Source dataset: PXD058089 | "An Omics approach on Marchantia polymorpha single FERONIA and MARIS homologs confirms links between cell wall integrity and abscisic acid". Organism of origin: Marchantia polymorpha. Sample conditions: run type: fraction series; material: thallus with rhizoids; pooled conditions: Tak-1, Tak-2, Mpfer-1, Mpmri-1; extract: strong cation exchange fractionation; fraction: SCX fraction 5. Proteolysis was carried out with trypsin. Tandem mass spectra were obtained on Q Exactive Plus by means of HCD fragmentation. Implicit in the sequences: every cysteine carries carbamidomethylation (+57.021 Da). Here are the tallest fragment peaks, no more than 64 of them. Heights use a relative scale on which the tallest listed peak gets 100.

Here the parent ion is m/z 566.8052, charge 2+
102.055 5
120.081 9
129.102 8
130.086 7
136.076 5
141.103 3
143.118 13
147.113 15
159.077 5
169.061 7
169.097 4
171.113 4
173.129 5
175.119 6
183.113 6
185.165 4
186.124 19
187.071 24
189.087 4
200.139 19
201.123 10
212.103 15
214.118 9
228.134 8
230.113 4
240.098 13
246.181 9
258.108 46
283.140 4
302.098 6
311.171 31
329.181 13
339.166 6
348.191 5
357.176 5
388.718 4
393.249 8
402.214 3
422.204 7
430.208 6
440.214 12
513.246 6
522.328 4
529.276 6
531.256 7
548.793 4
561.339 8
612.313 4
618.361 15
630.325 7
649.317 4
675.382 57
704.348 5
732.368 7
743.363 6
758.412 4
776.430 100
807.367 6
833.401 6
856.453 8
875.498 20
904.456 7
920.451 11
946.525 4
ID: EGAVTGGPAFVK (confident)
Modified residues: none | Theoretical neutral mass: 1131.5924 Da | Explained intensity: 68% | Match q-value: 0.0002 | Precursor neutral mass: 1131.596 Da
Explained peaks: 147.11: y1, 246.18: y2, 393.25: y3, 561.34: y5, 618.36: y6, 675.38: y7, 776.43: y8, 388.72: y8(2+), 875.50: y9, 187.07: b2, 258.11: b3, 357.18: b4, 129.10: y1-18, 130.09: y1-17, 758.41: y8-18, 169.06: b2-18, 240.10: b3-18, 339.17: b4-18, 440.21: b5-18, 102.06: a1, 159.08: a2, 230.11: a3, 329.18: a4, 141.10: int(PA-28), 143.12: int(AV-28), 169.10: int(PA), 171.11: int(AV), 173.13: int(VT-28), 183.11: int(VT-18), 201.12: int(VT), 212.10: int(GGP), 228.13: int(GAV), 283.14: int(GGPA), 120.08: immonium F